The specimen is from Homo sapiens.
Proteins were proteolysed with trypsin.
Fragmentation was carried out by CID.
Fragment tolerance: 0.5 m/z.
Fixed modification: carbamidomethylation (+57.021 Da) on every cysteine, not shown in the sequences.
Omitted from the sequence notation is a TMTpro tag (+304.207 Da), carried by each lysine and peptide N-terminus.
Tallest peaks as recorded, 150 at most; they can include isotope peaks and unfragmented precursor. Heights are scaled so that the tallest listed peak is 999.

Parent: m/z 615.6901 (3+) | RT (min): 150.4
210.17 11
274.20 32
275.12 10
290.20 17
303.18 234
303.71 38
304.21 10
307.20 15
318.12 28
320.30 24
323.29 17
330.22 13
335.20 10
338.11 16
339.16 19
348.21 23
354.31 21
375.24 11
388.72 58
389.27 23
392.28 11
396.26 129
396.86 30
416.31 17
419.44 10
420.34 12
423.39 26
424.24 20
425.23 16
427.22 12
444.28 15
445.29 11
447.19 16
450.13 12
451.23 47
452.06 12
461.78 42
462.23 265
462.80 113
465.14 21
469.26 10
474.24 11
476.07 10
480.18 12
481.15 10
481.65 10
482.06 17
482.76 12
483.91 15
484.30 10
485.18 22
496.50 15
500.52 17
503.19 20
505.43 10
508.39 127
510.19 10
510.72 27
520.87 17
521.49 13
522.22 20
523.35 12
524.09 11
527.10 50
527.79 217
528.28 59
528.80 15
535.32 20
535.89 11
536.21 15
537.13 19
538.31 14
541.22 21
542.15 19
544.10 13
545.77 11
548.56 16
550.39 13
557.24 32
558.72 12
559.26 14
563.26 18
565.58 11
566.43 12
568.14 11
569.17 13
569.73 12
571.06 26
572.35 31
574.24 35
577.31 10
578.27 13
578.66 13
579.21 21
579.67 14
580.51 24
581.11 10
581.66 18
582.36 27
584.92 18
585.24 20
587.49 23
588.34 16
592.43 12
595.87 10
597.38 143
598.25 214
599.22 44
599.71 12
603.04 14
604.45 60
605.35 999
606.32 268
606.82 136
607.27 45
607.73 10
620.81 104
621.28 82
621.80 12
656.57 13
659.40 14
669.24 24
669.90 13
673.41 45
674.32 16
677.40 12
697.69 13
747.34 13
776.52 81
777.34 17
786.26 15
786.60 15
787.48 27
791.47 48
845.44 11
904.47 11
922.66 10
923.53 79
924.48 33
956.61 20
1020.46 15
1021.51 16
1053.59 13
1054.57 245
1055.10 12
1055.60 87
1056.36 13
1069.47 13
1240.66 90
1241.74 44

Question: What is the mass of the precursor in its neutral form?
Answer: By the relation M = (m/z − 1.00728) × 3, M is 1844.048 Da.

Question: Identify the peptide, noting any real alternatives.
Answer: SLTAVFMWPGK
Posterior probability: 0.99
Alternatives: none

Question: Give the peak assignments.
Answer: y(3)²⁺ = 303.18, b(5)²⁺ = 388.72, y(4)²⁺ = 396.26, y(1) = 451.23, y(1) M+1 = 452.06, y(5)²⁺ = 461.78, y(2) = 508.39, b(7)²⁺ = 527.79, y(6)²⁺ = 535.32, y(3) = 605.35, b(8)²⁺ = 621.28, b(5) = 776.52, b(5) M+1 = 777.34, y(4) = 791.47, b(6) = 923.53, b(6) M+1 = 924.48, b(7) = 1054.57, b(8) = 1240.66, b(8) M+1 = 1241.74